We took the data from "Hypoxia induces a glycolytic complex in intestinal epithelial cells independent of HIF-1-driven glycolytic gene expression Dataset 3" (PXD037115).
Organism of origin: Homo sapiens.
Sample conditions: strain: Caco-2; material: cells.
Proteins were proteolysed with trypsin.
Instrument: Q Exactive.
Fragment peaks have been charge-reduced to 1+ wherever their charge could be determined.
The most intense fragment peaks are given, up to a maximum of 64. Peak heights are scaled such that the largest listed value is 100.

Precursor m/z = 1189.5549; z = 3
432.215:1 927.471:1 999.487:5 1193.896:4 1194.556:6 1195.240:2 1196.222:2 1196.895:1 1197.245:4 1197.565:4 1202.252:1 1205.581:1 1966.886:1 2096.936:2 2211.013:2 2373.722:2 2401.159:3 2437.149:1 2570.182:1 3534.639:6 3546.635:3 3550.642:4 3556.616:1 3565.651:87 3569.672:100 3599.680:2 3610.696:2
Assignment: unidentified